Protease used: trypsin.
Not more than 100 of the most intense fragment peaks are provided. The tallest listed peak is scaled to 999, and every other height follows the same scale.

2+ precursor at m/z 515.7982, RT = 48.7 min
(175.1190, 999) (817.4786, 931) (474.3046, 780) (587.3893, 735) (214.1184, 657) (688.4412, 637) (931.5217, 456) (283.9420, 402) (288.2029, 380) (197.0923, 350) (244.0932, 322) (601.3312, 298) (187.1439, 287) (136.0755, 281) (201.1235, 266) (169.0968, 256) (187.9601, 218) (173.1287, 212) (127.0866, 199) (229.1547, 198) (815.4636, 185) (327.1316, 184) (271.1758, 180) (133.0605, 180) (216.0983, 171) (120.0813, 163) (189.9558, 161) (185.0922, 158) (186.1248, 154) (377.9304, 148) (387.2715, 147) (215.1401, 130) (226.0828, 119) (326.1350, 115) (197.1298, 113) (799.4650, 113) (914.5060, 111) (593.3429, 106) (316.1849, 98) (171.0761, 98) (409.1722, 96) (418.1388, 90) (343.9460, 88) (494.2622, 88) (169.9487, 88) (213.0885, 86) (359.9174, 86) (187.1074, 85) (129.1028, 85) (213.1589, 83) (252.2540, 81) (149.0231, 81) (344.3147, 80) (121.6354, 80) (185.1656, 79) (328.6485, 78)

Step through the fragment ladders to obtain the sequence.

The neutral mass is 1029.582 Da for the 2+ precursor at m/z 515.7982.

For the y series, read from the C-terminus and start from water plus a proton (19.018):
y1 175.1190: +156.1012 = R
y2 288.2029: +113.0839 = L/I
y3 387.2715: +99.0686 = V
y4 474.3046: +87.0331 = S
y5 587.3893: +113.0847 = L/I
y6 688.4412: +101.0519 = T
y7 817.4786: +129.0374 = E
y8 931.5217: +114.0431 = N
The last y ion falls 99.07 short of MH+, which corresponds to V

Result: VNETISVLR, 1029.582 Da (calculated). Telling L from I takes more than these masses.

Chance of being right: 99%
Peak assignments: 169.0968 -> int. SV-H2O | 173.1287 -> int. IS-CO | 175.1190 -> y1 | 185.1656 -> int. VL-CO | 186.1248 -> a2 | 187.1074 -> int. SV | 187.1439 -> int. TI-CO | 197.0923 -> b2-NH3 | 197.1298 -> int. TI-H2O | 201.1235 -> int. IS | 213.1589 -> int. VL | 214.1184 -> b2 | 215.1401 -> int. TI | 216.0983 -> int. NE-CO | 226.0828 -> int. NE-H2O | 244.0932 -> int. NE | 271.1758 -> y2-NH3 | 288.2029 -> y2 | 326.1350 -> b3-NH3 | 387.2715 -> y3 | 474.3046 -> y4 | 587.3893 -> y5 | 688.4412 -> y6 | 799.4650 -> y7-H2O | 817.4786 -> y7 | 931.5217 -> y8